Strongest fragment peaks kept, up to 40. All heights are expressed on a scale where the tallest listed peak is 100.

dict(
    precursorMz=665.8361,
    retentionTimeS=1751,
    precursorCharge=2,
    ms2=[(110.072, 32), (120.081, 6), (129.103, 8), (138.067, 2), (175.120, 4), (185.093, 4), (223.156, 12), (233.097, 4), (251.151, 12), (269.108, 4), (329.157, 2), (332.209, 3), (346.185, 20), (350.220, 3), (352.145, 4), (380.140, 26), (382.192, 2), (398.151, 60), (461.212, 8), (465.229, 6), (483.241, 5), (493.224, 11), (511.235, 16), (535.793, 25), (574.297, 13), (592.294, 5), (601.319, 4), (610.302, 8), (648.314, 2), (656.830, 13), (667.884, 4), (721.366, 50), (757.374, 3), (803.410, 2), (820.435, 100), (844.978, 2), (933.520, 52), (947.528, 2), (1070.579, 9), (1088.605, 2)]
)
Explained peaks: {"175.120": "y1 +R", "346.185": "y3 +NG", "461.212": "y4 +D", "574.297": "y5 +L", "721.366": "y6 +F", "820.435": "y7 +V", "933.520": "y8 +I", "1070.579": "y9 +H", "535.793": "y9^2+", "601.319": "y10^2+ +M", "398.151": "b3 +EMH", "511.235": "b4 +I", "610.302": "b5 +V", "757.374": "b6 +F", "329.157": "y3-NH3", "803.410": "y7-NH3", "380.140": "b3-H2O", "493.224": "b4-H2O", "592.294": "b5-H2O", "233.097": "a2", "483.241": "a4", "656.830": "prec-H2O^2+", "223.156": "HI-CO internal", "251.151": "HI internal", "269.108": "MH internal", "350.220": "HIV internal", "382.192": "MHI internal", "110.072": "Imm-H", "120.081": "Imm-F"}
Putative peptide: EMHIVFLDNGR
Confidence: almost certain
Modified residues: none
Molecular formula: C58H91N17O17S
Monoisotopic mass: 1329.6500 Da
Bonds covered: 9 of 10
Species: Nitratidesulfovibrio vulgaris

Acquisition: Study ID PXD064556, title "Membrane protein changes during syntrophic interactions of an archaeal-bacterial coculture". The study's record names Nitratidesulfovibrio vulgaris str. Hildenborough and Methanococcus maripaludis S2. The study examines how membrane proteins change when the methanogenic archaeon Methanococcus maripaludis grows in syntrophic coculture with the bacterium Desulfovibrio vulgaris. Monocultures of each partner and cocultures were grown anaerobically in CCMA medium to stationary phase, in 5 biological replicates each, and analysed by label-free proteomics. Recorded for this sample: material: whole cells; medium: CCMA medium, anaerobic, 37 °C; time: stationary phase. Digestion: trypsin. Measured on Orbitrap Exploris 480 (HCD).